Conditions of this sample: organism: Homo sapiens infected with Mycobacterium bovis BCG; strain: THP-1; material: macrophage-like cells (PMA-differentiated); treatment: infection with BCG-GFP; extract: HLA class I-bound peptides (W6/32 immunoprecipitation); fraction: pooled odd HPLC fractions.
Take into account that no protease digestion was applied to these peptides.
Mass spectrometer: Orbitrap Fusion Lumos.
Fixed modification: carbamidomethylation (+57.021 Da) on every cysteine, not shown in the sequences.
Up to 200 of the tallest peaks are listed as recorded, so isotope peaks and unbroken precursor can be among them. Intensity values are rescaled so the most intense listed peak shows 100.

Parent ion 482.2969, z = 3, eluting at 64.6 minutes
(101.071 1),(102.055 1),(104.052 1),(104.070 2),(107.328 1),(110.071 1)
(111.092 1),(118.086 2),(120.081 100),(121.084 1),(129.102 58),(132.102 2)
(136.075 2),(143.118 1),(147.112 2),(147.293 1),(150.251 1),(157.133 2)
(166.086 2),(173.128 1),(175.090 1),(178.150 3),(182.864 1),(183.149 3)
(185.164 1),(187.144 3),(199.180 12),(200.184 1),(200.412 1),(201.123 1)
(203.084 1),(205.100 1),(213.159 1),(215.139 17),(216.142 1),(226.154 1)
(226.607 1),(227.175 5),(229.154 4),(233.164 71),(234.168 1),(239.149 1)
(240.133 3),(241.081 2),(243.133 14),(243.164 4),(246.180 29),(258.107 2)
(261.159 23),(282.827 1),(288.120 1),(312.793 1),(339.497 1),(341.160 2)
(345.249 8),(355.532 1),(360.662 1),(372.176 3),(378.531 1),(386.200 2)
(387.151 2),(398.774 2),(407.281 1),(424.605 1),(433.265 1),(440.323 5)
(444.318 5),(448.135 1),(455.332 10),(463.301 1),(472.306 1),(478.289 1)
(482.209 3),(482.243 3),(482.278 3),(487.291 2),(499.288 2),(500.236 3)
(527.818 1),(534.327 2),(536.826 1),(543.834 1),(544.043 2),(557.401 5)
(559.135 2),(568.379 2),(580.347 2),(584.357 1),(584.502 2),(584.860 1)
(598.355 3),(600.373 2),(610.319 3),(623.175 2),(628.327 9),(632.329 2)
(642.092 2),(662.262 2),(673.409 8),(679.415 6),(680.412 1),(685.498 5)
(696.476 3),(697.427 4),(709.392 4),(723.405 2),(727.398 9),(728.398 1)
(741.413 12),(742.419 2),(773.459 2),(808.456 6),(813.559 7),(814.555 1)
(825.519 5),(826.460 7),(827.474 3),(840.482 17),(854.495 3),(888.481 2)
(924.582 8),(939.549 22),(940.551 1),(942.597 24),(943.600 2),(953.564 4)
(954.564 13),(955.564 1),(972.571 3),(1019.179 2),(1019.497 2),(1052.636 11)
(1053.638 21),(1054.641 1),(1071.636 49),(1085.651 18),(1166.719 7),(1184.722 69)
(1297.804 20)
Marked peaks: 118.09 = y1; 246.18 = y2; 345.25 = y3; 173.13 = y3^2; 444.32 = y4; 557.40 = y5; 685.50 = y6; 813.56 = y7; 407.28 = y7^2; 942.60 = y8; 1071.64 = y9; 1184.72 = y10; 1297.80 = y11; 261.16 = b2; 632.33 = b5; 888.48 = b7; 229.15 = y2-17; 924.58 = y8-18; 1053.64 = y9-18; 1166.72 = y10-18; 584.36 = y10-17^2; 233.16 = a2; 185.16 = internal-IV-28; 199.18 = internal-LI-28; 213.16 = internal-IV; 215.14 = internal-IE-28; 227.18 = internal-LI; 243.13 = internal-IE; 258.11 = internal-EQ; 372.18 = internal-IEE; 386.20 = internal-EQK; 387.15 = internal-EEQ; 440.32 = internal-KIVV; 499.29 = internal-EQKI; 500.24 = internal-IEEQ; 101.07 = immonium Q; 102.06 = immonium E; 120.08 = immonium F; 121.08 = immonium F+i; 200.18 = internal-LI-28+i; 216.14 = internal-IE-28+i; 234.17 = a2+i; 814.56 = y7+i; 943.60 = y8+i; 1054.64 = y9-18+i
Potential peptides: {"FLIEEQKIVVKV": 0.99}
Modifications: none; Theoretical neutral mass: 1443.8701 Da; Error: -0.9 ppm; Bonds covered: 11 of 11; Precursor neutral mass: 1443.869 Da